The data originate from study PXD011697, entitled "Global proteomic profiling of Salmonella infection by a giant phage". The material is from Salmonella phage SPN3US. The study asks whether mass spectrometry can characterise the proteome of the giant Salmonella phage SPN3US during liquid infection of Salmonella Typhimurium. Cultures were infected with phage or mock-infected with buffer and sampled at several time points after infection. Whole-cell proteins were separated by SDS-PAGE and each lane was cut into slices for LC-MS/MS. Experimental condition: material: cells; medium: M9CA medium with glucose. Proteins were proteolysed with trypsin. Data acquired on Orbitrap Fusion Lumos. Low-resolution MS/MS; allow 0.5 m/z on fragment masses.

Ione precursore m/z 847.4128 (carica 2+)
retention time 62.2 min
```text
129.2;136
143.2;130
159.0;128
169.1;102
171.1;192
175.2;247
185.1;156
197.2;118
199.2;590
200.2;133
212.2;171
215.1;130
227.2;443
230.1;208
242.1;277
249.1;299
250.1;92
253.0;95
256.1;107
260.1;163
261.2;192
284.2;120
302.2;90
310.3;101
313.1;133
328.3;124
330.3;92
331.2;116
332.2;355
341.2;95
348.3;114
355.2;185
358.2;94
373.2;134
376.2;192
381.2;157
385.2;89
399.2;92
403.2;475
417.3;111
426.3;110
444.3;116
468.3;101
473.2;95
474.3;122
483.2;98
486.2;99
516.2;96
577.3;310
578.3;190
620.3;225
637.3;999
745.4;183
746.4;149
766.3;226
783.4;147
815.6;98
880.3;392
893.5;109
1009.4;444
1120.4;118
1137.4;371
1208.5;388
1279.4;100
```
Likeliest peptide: LLTSAAQENEPFW(diox)R (90%)
Monoisotopic mass: 1692.8107 Da | Precursor error: +0.2 ppm | Bonds covered: 10 of 13 | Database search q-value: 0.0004 | Order not shown by the fragments: P11-W13
Assigned peaks: {"175.2": "y1+", "637.3": "y4+", "766.3": "y5+", "880.3": "y6+", "1009.4": "y7+", "1137.4": "y8+", "1208.5": "y9+", "1279.4": "y10+", "227.2": "b2+", "328.3": "b3+", "486.2": "b5+", "1120.4": "y8-NH3+", "310.3": "b3-H2O+", "468.3": "b5-H2O+", "199.2": "a2+"}